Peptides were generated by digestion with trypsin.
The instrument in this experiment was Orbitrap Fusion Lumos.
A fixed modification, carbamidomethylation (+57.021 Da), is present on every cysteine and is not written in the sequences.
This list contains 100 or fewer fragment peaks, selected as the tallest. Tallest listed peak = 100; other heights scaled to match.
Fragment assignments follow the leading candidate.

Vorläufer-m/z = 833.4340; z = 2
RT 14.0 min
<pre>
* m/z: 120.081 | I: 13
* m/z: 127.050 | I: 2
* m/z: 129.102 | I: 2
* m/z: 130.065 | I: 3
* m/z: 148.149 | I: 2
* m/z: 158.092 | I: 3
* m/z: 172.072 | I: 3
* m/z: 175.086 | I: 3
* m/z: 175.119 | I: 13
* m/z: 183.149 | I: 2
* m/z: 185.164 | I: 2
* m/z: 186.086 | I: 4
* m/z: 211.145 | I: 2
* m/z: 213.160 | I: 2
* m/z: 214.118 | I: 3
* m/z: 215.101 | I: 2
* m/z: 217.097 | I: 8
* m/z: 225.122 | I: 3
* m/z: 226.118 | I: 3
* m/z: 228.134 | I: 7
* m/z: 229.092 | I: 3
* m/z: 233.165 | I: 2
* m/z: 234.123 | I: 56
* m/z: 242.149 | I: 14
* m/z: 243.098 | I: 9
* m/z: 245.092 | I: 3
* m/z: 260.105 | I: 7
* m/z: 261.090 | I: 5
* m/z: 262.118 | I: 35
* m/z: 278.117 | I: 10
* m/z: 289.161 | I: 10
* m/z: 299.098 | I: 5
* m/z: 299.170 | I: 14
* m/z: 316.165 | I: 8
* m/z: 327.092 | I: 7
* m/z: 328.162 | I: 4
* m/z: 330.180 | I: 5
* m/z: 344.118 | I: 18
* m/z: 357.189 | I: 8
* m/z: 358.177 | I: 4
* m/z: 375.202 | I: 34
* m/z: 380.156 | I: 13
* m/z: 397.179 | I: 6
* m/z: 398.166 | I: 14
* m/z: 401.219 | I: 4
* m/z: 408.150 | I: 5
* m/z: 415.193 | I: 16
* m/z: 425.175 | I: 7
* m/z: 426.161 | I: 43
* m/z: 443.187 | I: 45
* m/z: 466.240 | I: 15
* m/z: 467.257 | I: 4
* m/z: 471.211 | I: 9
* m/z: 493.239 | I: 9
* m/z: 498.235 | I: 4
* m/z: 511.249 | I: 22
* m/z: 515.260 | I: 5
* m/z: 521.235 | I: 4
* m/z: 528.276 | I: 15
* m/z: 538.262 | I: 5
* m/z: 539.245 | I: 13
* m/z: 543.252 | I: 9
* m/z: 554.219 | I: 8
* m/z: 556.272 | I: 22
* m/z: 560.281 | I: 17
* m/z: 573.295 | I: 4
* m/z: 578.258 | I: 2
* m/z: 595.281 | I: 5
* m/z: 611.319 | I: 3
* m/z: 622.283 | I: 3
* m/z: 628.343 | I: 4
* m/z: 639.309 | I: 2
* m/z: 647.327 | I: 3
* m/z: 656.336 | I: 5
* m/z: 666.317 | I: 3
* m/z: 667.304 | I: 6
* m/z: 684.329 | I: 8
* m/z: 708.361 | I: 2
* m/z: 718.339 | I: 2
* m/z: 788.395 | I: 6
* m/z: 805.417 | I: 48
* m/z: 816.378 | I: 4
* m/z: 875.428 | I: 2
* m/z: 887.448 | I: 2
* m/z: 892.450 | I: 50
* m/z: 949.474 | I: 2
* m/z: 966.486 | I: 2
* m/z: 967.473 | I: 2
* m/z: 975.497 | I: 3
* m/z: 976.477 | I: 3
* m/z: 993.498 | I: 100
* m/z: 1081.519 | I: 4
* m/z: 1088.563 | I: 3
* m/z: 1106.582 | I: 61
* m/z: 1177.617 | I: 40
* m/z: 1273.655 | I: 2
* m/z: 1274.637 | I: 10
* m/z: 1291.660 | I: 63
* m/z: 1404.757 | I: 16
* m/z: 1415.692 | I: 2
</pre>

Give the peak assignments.
  175.12 y1
  466.24 y3
  595.28 y4
  708.36 y5
  805.42 y6
  892.45 y7
  993.50 y8
  1106.58 y9
  1177.62 y10
  1291.66 y11
  262.12 b2
  375.20 b3
  560.28 b5
  158.09 y1-NH3
  578.26 y4-NH3
  788.40 y6-NH3
  875.43 y7-NH3
  976.48 y8-NH3
  1088.56 y9-H2O
  1273.66 y11-H2O
  1274.64 y11-NH3
  245.09 b2-NH3
  357.19 b3-H2O
  358.18 b3-NH3
  543.25 b5-NH3
  656.34 b6-NH3
  234.12 a2
  183.15 PI-CO internal
  186.09 NA internal
  211.15 PI internal
  228.13 LN internal
  299.17 LNA internal
  120.08 Imm-F

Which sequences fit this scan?
NFLNALTSPIEYQR (99%)

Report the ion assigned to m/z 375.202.
The m/z 375.202 peak is b3, meaning the first 3 residues (NFL), charge 1+.

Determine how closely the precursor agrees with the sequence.
+0.7 ppm, based on a calculated m/z of 833.4334.